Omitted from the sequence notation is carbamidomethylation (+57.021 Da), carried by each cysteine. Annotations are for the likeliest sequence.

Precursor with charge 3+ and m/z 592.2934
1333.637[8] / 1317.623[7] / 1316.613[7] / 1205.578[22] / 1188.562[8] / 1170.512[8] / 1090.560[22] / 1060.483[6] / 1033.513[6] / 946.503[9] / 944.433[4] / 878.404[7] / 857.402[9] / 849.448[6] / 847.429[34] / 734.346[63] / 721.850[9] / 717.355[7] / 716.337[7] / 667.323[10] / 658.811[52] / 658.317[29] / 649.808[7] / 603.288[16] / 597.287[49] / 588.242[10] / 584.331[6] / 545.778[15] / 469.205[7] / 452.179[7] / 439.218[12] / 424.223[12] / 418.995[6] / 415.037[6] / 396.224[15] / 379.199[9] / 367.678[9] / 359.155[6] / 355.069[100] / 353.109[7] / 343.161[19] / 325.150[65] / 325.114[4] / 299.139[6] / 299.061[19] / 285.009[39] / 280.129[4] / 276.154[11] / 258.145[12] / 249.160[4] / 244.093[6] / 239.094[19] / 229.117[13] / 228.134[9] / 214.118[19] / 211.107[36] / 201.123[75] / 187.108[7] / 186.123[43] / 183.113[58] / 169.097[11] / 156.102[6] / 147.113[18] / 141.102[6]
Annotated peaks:
147.113 → y1 +K
276.154 → y2 +E
439.218 → y3 +Y
597.287 → y5 +GT
734.346 → y6 +H
367.678 → y6++
847.429 → y7 +I
424.223 → y7++
946.503 → y8 +V
1090.560 → y10 +GS
545.778 → y10++
1205.578 → y11 +D
603.288 → y11++
1333.637 → y12 +Q
667.323 → y12++
229.117 → b2 +EV
343.161 → b3 +N
258.145 → y2-H2O
716.337 → y6-H2O
1188.562 → y11-NH3
1316.613 → y12-NH3
658.317 → y12-H2O++
658.811 → y12-NH3++
211.107 → b2-H2O
325.150 → b3-H2O
201.123 → a2
169.097 → SV-H2O internal
186.123 → VN-CO internal
187.108 → SV internal
214.118 → VN internal
228.134 → VQ internal
244.093 → QD internal
359.155 → DGSV internal
1317.623 → y12-NH3 isotope
Interpretation: EVNVQDGSVIHGTYEK
Probability: 99%
Modified residues: none; Precursor mass error: +2.8 ppm; Matched intensity: 64%

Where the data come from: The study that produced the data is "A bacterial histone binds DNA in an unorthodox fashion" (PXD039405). Peptides were produced with trypsin as the protease. The experiment used HCD for fragmentation.